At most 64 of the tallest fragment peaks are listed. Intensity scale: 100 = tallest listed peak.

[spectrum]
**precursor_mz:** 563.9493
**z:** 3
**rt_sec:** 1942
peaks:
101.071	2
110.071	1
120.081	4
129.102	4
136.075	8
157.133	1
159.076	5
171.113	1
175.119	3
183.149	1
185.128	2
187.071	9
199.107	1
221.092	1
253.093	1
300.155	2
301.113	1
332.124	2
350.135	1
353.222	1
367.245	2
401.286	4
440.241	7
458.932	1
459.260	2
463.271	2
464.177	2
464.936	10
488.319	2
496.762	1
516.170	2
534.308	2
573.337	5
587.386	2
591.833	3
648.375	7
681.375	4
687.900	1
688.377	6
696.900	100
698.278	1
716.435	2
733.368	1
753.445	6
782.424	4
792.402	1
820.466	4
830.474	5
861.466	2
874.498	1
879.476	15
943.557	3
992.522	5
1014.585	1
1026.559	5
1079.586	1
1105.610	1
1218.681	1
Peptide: YGQDFSIPTFAGMKK
Certainty: confident
Elemental formula: C78H116N18O22S | Theoretical neutral mass: 1688.8232 Da | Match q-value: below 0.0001 | Protein: Type I restriction enzyme endonuclease subunit (Amuc_1913, B2UNL0) | Observed mass: 1688.826 Da
Peak annotations: immonium Q = 101.071 | immonium F = 120.081 | y1-H2O = 129.102 | immonium Y = 136.075 | b2 = 221.092 | b3-NH3 = 332.124 | y8^2 = 440.241 | y4 = 463.271 | b4 = 464.177 | y5 = 534.308 | y6 = 681.375 | b6 = 698.278 | y7 = 782.424 | y8-H2O = 861.466 | y8 = 879.476 | y10 = 1079.586
Another precursor seems to contribute: LALNEVSLIR [z=2] - y1 = 175.119 | b2 = 185.128 | y3 = 401.286 | y4 = 488.319 | y5 = 587.386 | y6 = 716.435 | y7 = 830.474 | y8 = 943.557

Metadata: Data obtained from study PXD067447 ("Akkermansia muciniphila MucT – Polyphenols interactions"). Organism of origin: Akkermansia muciniphila ATCC BAA-835. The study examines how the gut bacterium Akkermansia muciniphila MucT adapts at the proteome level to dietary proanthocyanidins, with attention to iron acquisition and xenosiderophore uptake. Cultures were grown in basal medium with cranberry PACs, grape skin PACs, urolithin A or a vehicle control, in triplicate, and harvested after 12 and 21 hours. Sample conditions: strain: MucT (ATCC BAA-835); material: cells; medium: basal medium; treatment: vehicle control; time: 21 h. Digestion of the proteins employed trypsin. Precursors were fragmented using HCD; instrument: Orbitrap Exploris 480.